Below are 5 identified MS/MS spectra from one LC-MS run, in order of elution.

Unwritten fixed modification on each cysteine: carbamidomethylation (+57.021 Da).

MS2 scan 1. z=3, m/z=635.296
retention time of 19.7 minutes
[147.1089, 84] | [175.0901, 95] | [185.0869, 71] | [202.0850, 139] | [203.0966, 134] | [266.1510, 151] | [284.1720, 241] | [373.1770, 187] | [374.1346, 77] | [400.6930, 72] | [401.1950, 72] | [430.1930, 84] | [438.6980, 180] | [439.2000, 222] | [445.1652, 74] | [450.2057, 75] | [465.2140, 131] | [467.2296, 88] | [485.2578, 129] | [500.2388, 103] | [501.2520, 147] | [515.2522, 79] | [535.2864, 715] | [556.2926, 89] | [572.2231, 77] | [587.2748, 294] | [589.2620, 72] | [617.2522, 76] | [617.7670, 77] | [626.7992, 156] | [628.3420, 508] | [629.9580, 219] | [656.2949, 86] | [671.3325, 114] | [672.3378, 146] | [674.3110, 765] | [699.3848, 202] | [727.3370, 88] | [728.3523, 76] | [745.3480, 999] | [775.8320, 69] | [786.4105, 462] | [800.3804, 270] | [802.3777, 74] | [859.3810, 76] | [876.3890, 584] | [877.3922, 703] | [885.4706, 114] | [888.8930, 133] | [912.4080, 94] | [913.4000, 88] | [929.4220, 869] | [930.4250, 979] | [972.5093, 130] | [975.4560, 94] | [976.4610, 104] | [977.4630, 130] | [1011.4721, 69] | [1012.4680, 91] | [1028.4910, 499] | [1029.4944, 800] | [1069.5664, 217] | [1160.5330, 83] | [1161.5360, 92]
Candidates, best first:
1. KNLEADEEVMASSSEHK (0.99)
Modifications: none; Protein's organism: Toxoplasma gondii
Fragment matches:
[147.1089, 84] ? | [175.0901, 95] ? | [185.0869, 71] ? | [202.0850, 139] ? | [203.0966, 134] ? | [266.1510, 151] ? | [284.1720, 241] y2 | [373.1770, 187] y7++ | [374.1346, 77] ? | [400.6930, 72] b7++ | [401.1950, 72] b7++ 13C | [430.1930, 84] ? | [438.6980, 180] y8++ | [439.2000, 222] ? | [445.1652, 74] ? | [450.2057, 75] ? | [465.2140, 131] b8++ | [467.2296, 88] ? | [485.2578, 129] ? | [500.2388, 103] ? | [501.2520, 147] ? | [515.2522, 79] ? | [535.2864, 715] ? | [556.2926, 89] ? | [572.2231, 77] ? | [587.2748, 294] y5 | [589.2620, 72] ? | [617.2522, 76] ? | [617.7670, 77] ? | [626.7992, 156] ? | [628.3420, 508] ? | [629.9580, 219] ? | [656.2949, 86] y6-H2O | [671.3325, 114] b6 | [672.3378, 146] ? | [674.3110, 765] y6 | [699.3848, 202] ? | [727.3370, 88] y7-H2O | [728.3523, 76] ? | [745.3480, 999] y7 | [775.8320, 69] ? | [786.4105, 462] ? | [800.3804, 270] b7 | [802.3777, 74] ? | [859.3810, 76] ? | [876.3890, 584] y8 | [877.3922, 703] ? | [885.4706, 114] ? | [888.8930, 133] ? | [912.4080, 94] ? | [913.4000, 88] ? | [929.4220, 869] b8 | [930.4250, 979] b8 13C | [972.5093, 130] ? | [975.4560, 94] y9 | [976.4610, 104] y9 13C | [977.4630, 130] ? | [1011.4721, 69] b9-NH3 | [1012.4680, 91] ? | [1028.4910, 499] b9 | [1029.4944, 800] ? | [1069.5664, 217] ? | [1160.5330, 83] ? | [1161.5360, 92] ?

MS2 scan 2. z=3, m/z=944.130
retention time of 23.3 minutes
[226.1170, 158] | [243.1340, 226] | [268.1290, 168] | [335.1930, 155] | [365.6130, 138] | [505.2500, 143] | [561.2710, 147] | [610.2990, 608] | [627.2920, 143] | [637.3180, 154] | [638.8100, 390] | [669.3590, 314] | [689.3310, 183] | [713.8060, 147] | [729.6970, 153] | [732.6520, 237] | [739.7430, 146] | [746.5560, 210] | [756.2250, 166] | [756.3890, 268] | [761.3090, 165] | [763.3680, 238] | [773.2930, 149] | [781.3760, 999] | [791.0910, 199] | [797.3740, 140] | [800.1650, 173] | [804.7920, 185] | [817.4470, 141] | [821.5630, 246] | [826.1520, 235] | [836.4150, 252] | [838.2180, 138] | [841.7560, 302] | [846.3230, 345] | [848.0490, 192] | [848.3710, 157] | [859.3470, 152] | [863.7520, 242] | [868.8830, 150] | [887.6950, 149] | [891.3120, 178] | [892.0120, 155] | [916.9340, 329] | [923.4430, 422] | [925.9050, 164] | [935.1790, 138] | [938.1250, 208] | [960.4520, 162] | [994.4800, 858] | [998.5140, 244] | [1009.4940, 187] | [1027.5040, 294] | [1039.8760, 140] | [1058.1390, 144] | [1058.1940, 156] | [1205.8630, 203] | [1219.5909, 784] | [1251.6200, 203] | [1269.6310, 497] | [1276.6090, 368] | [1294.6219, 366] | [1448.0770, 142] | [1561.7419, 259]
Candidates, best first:
1. LEPSAKGEVSPSSPSTGPGAASAQGASSTSK (0.90)
Modifications: none; Protein's organism: Toxoplasma gondii
Fragment matches:
[226.1170, 158] internal PGA | [243.1340, 226] b2 | [268.1290, 168] ? | [335.1930, 155] y3 | [365.6130, 138] ? | [505.2500, 143] ? | [561.2710, 147] ? | [610.2990, 608] y14++ | [627.2920, 143] ? | [637.3180, 154] y7 | [638.8100, 390] y15++ | [669.3590, 314] ? | [689.3310, 183] y16++ | [713.8060, 147] ? | [729.6970, 153] ? | [732.6520, 237] ? | [739.7430, 146] ? | [746.5560, 210] ? | [756.2250, 166] ? | [756.3890, 268] ? | [761.3090, 165] ? | [763.3680, 238] ? | [773.2930, 149] ? | [781.3760, 999] y18++ | [791.0910, 199] ? | [797.3740, 140] ? | [800.1650, 173] ? | [804.7920, 185] ? | [817.4470, 141] ? | [821.5630, 246] ? | [826.1520, 235] ? | [836.4150, 252] y9 | [838.2180, 138] ? | [841.7560, 302] ? | [846.3230, 345] ? | [848.0490, 192] ? | [848.3710, 157] ? | [859.3470, 152] ? | [863.7520, 242] ? | [868.8830, 150] ? | [887.6950, 149] ? | [891.3120, 178] ? | [892.0120, 155] ? | [916.9340, 329] y21++ | [923.4430, 422] y10 | [925.9050, 164] ? | [935.1790, 138] ? | [938.1250, 208] p-H2O+++ | [960.4520, 162] y22++ | [994.4800, 858] y11 | [998.5140, 244] b10 | [1009.4940, 187] ? | [1027.5040, 294] ? | [1039.8760, 140] ? | [1058.1390, 144] ? | [1058.1940, 156] ? | [1205.8630, 203] ? | [1219.5909, 784] y14 | [1251.6200, 203] b13-H2O | [1269.6310, 497] b13 | [1276.6090, 368] y15 | [1294.6219, 366] y29++ | [1448.0770, 142] ? | [1561.7419, 259] y18

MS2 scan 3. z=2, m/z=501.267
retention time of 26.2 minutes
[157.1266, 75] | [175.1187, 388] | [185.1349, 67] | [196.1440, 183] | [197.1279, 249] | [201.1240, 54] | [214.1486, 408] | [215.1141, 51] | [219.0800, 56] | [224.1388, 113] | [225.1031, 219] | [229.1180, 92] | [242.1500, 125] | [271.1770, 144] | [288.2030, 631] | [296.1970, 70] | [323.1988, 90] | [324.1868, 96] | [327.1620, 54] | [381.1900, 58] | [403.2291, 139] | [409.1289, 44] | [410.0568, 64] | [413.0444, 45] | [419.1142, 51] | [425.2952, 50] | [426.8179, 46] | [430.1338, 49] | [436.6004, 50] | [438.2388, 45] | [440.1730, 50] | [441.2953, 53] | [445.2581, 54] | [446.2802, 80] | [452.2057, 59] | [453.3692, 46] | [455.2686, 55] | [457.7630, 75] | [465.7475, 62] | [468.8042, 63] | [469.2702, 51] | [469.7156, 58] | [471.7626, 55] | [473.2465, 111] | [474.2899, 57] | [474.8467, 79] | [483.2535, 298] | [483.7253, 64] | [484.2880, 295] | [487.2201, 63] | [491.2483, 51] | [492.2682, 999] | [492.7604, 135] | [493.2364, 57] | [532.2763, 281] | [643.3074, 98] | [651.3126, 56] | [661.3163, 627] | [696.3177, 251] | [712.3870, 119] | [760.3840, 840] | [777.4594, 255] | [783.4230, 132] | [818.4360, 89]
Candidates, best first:
1. QIVEEDLR (0.99)
Modifications: none; Protein's organism: Toxoplasma gondii
Fragment matches:
[157.1266, 75] ? | [175.1187, 388] y1 | [185.1349, 67] ? | [196.1440, 183] ? | [197.1279, 249] ? | [201.1240, 54] internal VE-CO | [214.1486, 408] ? | [215.1141, 51] ? | [219.0800, 56] ? | [224.1388, 113] b2-H2O | [225.1031, 219] ? | [229.1180, 92] internal VE | [242.1500, 125] b2 | [271.1770, 144] y2-NH3 | [288.2030, 631] y2 | [296.1970, 70] ? | [323.1988, 90] ? | [324.1868, 96] ? | [327.1620, 54] ? | [381.1900, 58] ? | [403.2291, 139] y3 | [409.1289, 44] ? | [410.0568, 64] ? | [413.0444, 45] ? | [419.1142, 51] ? | [425.2952, 50] ? | [426.8179, 46] ? | [430.1338, 49] ? | [436.6004, 50] ? | [438.2388, 45] ? | [440.1730, 50] ? | [441.2953, 53] ? | [445.2581, 54] ? | [446.2802, 80] ? | [452.2057, 59] ? | [453.3692, 46] ? | [455.2686, 55] ? | [457.7630, 75] ? | [465.7475, 62] ? | [468.8042, 63] ? | [469.2702, 51] ? | [469.7156, 58] ? | [471.7626, 55] ? | [473.2465, 111] ? | [474.2899, 57] ? | [474.8467, 79] ? | [483.2535, 298] ? | [483.7253, 64] ? | [484.2880, 295] ? | [487.2201, 63] ? | [491.2483, 51] ? | [492.2682, 999] ? | [492.7604, 135] ? | [493.2364, 57] ? | [532.2763, 281] y4 | [643.3074, 98] y5-H2O | [651.3126, 56] ? | [661.3163, 627] y5 | [696.3177, 251] b6-H2O | [712.3870, 119] ? | [760.3840, 840] y6 | [777.4594, 255] ? | [783.4230, 132] ? | [818.4360, 89] ?

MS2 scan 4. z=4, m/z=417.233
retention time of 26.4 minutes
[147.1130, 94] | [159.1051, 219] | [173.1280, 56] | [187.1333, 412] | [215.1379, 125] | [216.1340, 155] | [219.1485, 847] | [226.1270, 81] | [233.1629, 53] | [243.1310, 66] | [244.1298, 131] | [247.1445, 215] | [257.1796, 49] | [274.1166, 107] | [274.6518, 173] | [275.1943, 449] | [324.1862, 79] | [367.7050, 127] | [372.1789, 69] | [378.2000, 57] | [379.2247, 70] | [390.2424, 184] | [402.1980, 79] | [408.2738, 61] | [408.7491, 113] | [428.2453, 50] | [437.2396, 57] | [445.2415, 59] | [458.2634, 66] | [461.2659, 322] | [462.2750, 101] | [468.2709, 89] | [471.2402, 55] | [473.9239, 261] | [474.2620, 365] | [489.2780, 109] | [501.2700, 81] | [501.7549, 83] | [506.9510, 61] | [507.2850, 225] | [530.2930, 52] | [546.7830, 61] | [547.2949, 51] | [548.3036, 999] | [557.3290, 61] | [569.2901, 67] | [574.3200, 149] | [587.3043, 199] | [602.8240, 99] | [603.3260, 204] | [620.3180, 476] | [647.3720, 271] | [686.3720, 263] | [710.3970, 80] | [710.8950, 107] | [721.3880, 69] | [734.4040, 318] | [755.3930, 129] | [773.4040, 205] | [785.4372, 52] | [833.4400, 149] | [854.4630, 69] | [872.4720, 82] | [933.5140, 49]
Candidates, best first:
1. FVSKIEEVSVSADKK (0.99)
Modifications: none; Protein's organism: Toxoplasma gondii
Fragment matches:
[147.1130, 94] y1 | [159.1051, 219] ? | [173.1280, 56] ? | [187.1333, 412] ? | [215.1379, 125] ? | [216.1340, 155] internal SK | [219.1485, 847] a2 | [226.1270, 81] ? | [233.1629, 53] ? | [243.1310, 66] ? | [244.1298, 131] internal DK | [247.1445, 215] b2 | [257.1796, 49] ? | [274.1166, 107] ? | [274.6518, 173] y5++ | [275.1943, 449] ? | [324.1862, 79] y6++ | [367.7050, 127] y7++ | [372.1789, 69] internal IEE | [378.2000, 57] ? | [379.2247, 70] ? | [390.2424, 184] ? | [402.1980, 79] internal SADK | [408.2738, 61] ? | [408.7491, 113] ? | [428.2453, 50] ? | [437.2396, 57] ? | [445.2415, 59] b4-NH3 | [458.2634, 66] internal SKIE | [461.2659, 322] y4 | [462.2750, 101] b4 | [468.2709, 89] ? | [471.2402, 55] ? | [473.9239, 261] y13+++ | [474.2620, 365] y13+++ 13C | [489.2780, 109] ? | [501.2700, 81] b9-H2O++ | [501.7549, 83] b9-NH3++ | [506.9510, 61] y14+++ | [507.2850, 225] ? | [530.2930, 52] y5-H2O | [546.7830, 61] ? | [547.2949, 51] ? | [548.3036, 999] y5 | [557.3290, 61] ? | [569.2901, 67] ? | [574.3200, 149] ? | [587.3043, 199] ? | [602.8240, 99] y11++ | [603.3260, 204] b11++ | [620.3180, 476] ? | [647.3720, 271] y6 | [686.3720, 263] ? | [710.3970, 80] y13++ | [710.8950, 107] y13++ 13C | [721.3880, 69] ? | [734.4040, 318] y7 | [755.3930, 129] ? | [773.4040, 205] ? | [785.4372, 52] ? | [833.4400, 149] b7 | [854.4630, 69] ? | [872.4720, 82] ? | [933.5140, 49] ?

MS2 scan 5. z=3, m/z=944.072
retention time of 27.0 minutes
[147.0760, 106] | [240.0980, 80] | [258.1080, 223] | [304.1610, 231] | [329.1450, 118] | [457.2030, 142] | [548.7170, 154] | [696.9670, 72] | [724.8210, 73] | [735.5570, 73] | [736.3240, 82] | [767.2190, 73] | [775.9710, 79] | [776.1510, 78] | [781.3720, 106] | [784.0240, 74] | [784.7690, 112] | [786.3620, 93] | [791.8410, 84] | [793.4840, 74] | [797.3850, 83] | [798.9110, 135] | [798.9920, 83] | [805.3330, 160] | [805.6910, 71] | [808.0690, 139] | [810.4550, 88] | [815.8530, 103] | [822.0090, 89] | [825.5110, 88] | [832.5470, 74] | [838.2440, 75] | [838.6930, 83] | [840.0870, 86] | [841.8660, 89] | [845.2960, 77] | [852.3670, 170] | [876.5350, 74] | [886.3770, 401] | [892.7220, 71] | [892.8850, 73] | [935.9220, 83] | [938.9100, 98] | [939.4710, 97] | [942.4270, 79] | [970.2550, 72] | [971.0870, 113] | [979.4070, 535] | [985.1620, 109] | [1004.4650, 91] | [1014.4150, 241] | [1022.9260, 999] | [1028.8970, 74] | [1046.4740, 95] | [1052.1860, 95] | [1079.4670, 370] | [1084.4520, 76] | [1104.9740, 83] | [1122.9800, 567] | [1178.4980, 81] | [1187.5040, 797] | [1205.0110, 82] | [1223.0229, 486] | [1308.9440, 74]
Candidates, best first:
1. GAEQAESISGEGENSSNHQIGEEADER (0.90)
Modifications: none; Protein's organism: Toxoplasma gondii
Fragment matches:
[147.0760, 106] ? | [240.0980, 80] b3-H2O | [258.1080, 223] b3 | [304.1610, 231] y2 | [329.1450, 118] internal AEQ | [457.2030, 142] b5 | [548.7170, 154] ? | [696.9670, 72] ? | [724.8210, 73] ? | [735.5570, 73] ? | [736.3240, 82] y13++ | [767.2190, 73] ? | [775.9710, 79] ? | [776.1510, 78] ? | [781.3720, 106] ? | [784.0240, 74] ? | [784.7690, 112] ? | [786.3620, 93] b8 | [791.8410, 84] ? | [793.4840, 74] ? | [797.3850, 83] ? | [798.9110, 135] ? | [798.9920, 83] ? | [805.3330, 160] y7 | [805.6910, 71] ? | [808.0690, 139] ? | [810.4550, 88] ? | [815.8530, 103] ? | [822.0090, 89] ? | [825.5110, 88] ? | [832.5470, 74] ? | [838.2440, 75] ? | [838.6930, 83] ? | [840.0870, 86] ? | [841.8660, 89] ? | [845.2960, 77] ? | [852.3670, 170] ? | [876.5350, 74] ? | [886.3770, 401] y16++ | [892.7220, 71] ? | [892.8850, 73] ? | [935.9220, 83] ? | [938.9100, 98] ? | [939.4710, 97] ? | [942.4270, 79] ? | [970.2550, 72] ? | [971.0870, 113] ? | [979.4070, 535] y18++ | [985.1620, 109] ? | [1004.4650, 91] ? | [1014.4150, 241] y19-NH3++ | [1022.9260, 999] y19++ | [1028.8970, 74] ? | [1046.4740, 95] y9 | [1052.1860, 95] ? | [1079.4670, 370] y20++ | [1084.4520, 76] ? | [1104.9740, 83] ? | [1122.9800, 567] y21++ | [1178.4980, 81] y22-H2O++ | [1187.5040, 797] y22++ | [1205.0110, 82] ? | [1223.0229, 486] y23++ | [1308.9440, 74] ?

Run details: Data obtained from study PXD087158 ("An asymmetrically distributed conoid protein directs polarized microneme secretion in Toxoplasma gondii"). The sample material stems from Toxoplasma gondii ME49. Sample details: extract: streptavidin enrichment of biotinylated proteins, in-gel tryptic digest. Digestion of the proteins employed trypsin.